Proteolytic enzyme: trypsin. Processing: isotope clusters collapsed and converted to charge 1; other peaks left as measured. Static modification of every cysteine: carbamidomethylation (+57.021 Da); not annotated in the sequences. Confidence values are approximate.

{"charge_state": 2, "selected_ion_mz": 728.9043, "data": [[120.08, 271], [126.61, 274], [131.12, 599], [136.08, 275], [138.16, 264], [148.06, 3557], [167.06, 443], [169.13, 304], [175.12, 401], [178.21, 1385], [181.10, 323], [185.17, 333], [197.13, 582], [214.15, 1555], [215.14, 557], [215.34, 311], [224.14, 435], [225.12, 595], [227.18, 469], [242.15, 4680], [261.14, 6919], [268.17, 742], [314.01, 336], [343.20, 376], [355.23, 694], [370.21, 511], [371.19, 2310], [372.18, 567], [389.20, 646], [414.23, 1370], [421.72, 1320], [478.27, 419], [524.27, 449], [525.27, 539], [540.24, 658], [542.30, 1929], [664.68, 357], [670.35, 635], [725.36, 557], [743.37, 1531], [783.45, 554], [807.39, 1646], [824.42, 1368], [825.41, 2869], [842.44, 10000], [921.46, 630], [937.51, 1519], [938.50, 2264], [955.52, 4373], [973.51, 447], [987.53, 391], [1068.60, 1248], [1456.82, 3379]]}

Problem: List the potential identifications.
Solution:
- ATLQQSNVLLQLE | 0.99

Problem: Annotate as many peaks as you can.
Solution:
y(1) 148.06
int(TL-H2O) 197.13
int(LQ-CO) 214.15
int(TL) 215.14
int(LL) 227.18
int(LQ) 242.15
y(2) 261.14
b(3)-H2O 268.17
int(TLQ) 343.20
int(LLQ) 355.23
int(LQQ) 370.21
y(3)-H2O 371.19
y(3) 389.20
b(4) 414.23
b(5)-NH3 525.27
b(5) 542.30
b(7)-H2O 725.36
b(7) 743.37
b(8)-H2O 824.42
b(8)-NH3 825.41
b(8) 842.44
b(9)-H2O 937.51
b(9)-NH3 938.50
b(9) 955.52
b(10) 1068.60